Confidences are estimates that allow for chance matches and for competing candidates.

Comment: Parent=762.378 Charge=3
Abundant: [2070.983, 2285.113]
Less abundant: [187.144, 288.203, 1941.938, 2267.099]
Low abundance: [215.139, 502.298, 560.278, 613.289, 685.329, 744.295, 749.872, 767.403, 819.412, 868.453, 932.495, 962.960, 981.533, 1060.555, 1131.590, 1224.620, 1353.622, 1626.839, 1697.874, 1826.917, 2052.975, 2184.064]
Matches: {"TLEDEAKTHEAQIQEMRQK": 0.99}
Formula: C94H157N29O35S
Calculated monoisotopic mass: 2284.1118 Da
Matched intensity: 81%
Bonds covered: 11 of 18
Protein: Myosin-9 (Myh9, Q8VDD5)
Position in protein: 1175-1193
Species: Mus musculus
Neutral mass: 2284.112 Da
Ions assigned: 187.14 (a2), 215.14 (b2), 613.29 (b11++), 749.87 (y12++), 819.41 (y6), 932.50 (y7), 962.96 (y16-NH3++), 1060.56 (y8), 1131.59 (y9), 1353.62 (b12), 1626.84 (y13), 1697.87 (y14), 1826.92 (y15), 1941.94 (y16), 2052.98 (y17-H2O), 2070.98 (y17), 2184.06 (y18), 2285.11 (precursor)

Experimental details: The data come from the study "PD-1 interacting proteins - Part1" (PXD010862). Organism: Mus musculus. Short-term expanded CD4+ T cells were lysed in n-dodecyl-β-maltoside buffer. Affinity purification was on Strep-Tactin beads with D-biotin elution, then tryptic digestion. Analysis was on an Orbitrap Fusion Lumos using DDA HCD for the spectral library and SWATH-MS for quantification. Experimental condition: material: CD4+ effector T cells; extract: Strep-Tactin affinity purification of PD-1 complexes. Protease: trypsin. Spectrometer: Orbitrap Fusion Lumos. Peaks come from MaxQuant's processed lists, in which most multiply charged fragments are given as 1+.